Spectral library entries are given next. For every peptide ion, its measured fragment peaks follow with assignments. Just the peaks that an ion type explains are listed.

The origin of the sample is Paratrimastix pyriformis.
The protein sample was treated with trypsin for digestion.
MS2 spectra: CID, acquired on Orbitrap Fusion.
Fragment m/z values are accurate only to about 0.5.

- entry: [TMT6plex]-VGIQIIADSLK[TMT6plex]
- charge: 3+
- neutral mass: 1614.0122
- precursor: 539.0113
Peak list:
370.79:96[b5++] 372.84:27[y5-H2O++] 376.32:999[y1]
377.29:89[y1 isotope] 427.32:467[b6++] 462.79:386[b7++]
489.33:215[y2] 499.44:25[b3] 520.37:134[b8++]
549.81:25[y8-H2O++] 554.83:134[b9-H2O++] 563.82:384[b9++]
576.41:109[y3] 610.37:33[b4-NH3] 611.35:896[b10-H2O++]
620.39:498[b10++] 627.38:66[b4] 673.44:60[y4-H2O]
691.36:174[y4] 692.36:13[y4 isotope] 740.52:135[b5]
741.62:35[b5 isotope] 744.50:109[y5-H2O] 762.42:115[y5]
763.51:13[y5 isotope] 853.54:47[b6]
Est. probability: 99%

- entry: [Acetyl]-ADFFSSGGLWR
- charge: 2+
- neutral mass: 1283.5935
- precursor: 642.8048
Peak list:
229.16:31[b2] 348.18:137[a3] 361.27:709[y2]
376.23:547[b3] 377.24:32[b3 isotope] 474.31:176[y3]
505.20:104[b4-H2O] 523.26:680[b4] 524.21:30[b4 isotope]
528.87:149[y9++] 531.28:377[y4] 532.18:35[y4 isotope]
586.19:166[y10++] 588.30:639[y5] 610.14:292[b5]
611.25:66[b5 isotope] 633.89:715[parent-H2O++] 675.30:410[y6]
697.22:72[b6] 726.31:87[a7] 736.25:238[b7-H2O]
744.36:30[y7-H2O] 754.31:53[b7] 762.35:999[y7]
763.29:96[y7 isotope] 811.24:213[b8] 909.50:528[y8]
924.40:570[b9] 925.50:64[b9 isotope] 1110.51:245[b10]
Est. probability: 99%

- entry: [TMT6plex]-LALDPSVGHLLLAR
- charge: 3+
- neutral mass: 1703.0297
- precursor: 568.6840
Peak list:
359.25:30[y3] 390.41:49[y7++] 439.80:44[y8++]
472.41:115[y4] 473.39:20[y4 isotope] 527.41:26[b3]
531.82:999[y10++] 560.06:367[b9++] 585.40:97[y5]
642.45:766[b4] 779.56:139[y7] 826.53:47[b6]
878.55:35[y8] 925.65:32[b7] 982.64:40[b8]
Est. probability: 99%